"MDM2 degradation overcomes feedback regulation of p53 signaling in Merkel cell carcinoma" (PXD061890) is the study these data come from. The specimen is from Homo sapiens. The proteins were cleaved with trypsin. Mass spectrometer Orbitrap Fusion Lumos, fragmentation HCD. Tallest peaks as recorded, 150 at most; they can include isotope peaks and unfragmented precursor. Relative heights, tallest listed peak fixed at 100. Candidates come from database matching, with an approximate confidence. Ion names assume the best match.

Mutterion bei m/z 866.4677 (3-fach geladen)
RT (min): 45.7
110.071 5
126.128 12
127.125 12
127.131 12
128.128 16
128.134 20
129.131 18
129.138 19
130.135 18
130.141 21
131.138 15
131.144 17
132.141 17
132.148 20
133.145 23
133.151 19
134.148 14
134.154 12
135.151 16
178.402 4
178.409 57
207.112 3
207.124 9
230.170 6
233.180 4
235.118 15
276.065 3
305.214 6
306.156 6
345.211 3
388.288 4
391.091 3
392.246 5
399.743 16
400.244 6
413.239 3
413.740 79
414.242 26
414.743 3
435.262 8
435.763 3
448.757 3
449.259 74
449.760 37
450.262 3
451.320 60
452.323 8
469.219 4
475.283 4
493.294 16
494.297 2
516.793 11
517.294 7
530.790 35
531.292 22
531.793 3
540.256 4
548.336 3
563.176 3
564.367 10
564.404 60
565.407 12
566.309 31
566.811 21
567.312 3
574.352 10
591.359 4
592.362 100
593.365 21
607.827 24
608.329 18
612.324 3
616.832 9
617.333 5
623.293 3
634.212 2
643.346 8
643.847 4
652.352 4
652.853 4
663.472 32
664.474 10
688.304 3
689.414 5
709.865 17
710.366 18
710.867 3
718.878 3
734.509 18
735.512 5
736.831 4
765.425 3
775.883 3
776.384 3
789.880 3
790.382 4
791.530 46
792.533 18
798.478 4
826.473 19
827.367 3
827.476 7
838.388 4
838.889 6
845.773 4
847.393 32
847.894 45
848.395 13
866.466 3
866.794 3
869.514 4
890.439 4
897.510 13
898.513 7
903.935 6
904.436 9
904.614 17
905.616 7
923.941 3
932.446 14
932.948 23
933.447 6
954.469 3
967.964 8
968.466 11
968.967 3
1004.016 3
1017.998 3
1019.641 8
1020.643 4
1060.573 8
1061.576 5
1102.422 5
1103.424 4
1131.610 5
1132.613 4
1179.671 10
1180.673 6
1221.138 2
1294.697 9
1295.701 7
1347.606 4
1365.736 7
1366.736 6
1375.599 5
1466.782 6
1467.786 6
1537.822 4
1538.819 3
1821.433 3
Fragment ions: 592.362 b3, 413.740 b5²⁺, 449.259 b6²⁺, 564.404 y2, 451.320 y1, 791.530 y5, 847.894 b13²⁺ M+1, 449.760 b6²⁺ M+1, 530.790 b7²⁺, 847.393 b13²⁺, 663.472 y3, 566.309 b8²⁺, 414.242 b5²⁺ M+1, 607.827 b9-H2O²⁺, 932.948 b15²⁺ M+1, 133.145 tag reporter, 531.292 b7²⁺ M+1, 593.365 b3 M+1, 566.811 b8²⁺ M+1, 130.141 tag reporter, 132.148 tag reporter, 128.134 tag reporter, 826.473 b5, 133.151 tag reporter, 129.138 tag reporter, 734.509 y4, 710.366 b11²⁺ M+1, 129.131 tag reporter, 130.135 tag reporter, 792.533 y5 M+1, 608.329 b9-H2O²⁺ M+1, 904.614 y6, 131.144 tag reporter, 709.865 b11²⁺, 132.141 tag reporter, 128.128 tag reporter, 135.151 tag reporter, 493.294 b2, 131.138 tag reporter, 235.118 int(PH), 932.446 b15²⁺, 134.148 tag reporter, 897.510 b6, 848.395 b13²⁺ M+2, 565.407 y2 M+1, 134.154 tag reporter, 126.128 tag reporter, 127.125 tag reporter, 127.131 tag reporter, 968.466 b16²⁺ M+1, 564.367 a3, 574.352 b3-H2O, 664.474 y3 M+1, 1179.671 y8, 616.832 b9²⁺, 1294.697 y9, 904.436 b14²⁺ M+1, 207.124 int(PH-CO), 1060.573 b7, 1019.641 y7, 643.346 b10-H2O²⁺, 452.323 y1 M+1, 967.964 b16²⁺, 827.476 b5 M+1, 905.616 y6 M+1, 1295.701 y9 M+1, 898.513 b6 M+1, 1365.736 y10, 306.156 int(PHA), 903.935 b14²⁺, 305.214 cleaved tag, 838.889 b13-H2O²⁺ M+1, 1366.736 y10 M+1, 933.447 b15²⁺ M+2, 1180.673 y8 M+1, 1467.786 y11 M+1, 1466.782 y11, 392.246 b1, 1131.610 b8, 617.333 b9²⁺ M+1, 735.512 y4 M+1, 689.414 b4, 110.071 Imm-H, 1061.576 b7 M+1, 1020.643 y7 M+1, 469.219 int(PHAY), 540.256 int(PHAYA), 652.352 b10²⁺, 652.853 b10²⁺ M+1, 798.478 a5, 1132.613 b8 M+1, 790.382 b12²⁺ M+1, 643.847 b10-H2O²⁺ M+1, 475.283 b2-H2O, 838.388 b13-H2O²⁺, 869.514 a6, 1537.822 y12, 567.312 b8²⁺ M+2, 789.880 b12²⁺, 531.793 b7²⁺ M+2, 968.967 b16²⁺ M+2, 710.867 b11²⁺ M+2, 866.794 precursor³⁺ M+1, 450.262 b6²⁺ M+2, 391.091 int(DC(cam)D), 414.743 b5²⁺ M+2, 276.065 int(DC(cam)), 1538.819 y12 M+1, 866.466 precursor³⁺, 494.297 b2 M+1
Proposed sequence: (tmtpro)-STVPHAYATADC(cam)DLGAVLK(tmtpro)
Confidence: 99%
Monoisotopic mass: 2596.3816 Da
Precursor error: -0.1 ppm
Bond coverage: 18 of 18
Neutral mass: 2596.381 Da
Order not shown by the fragments: none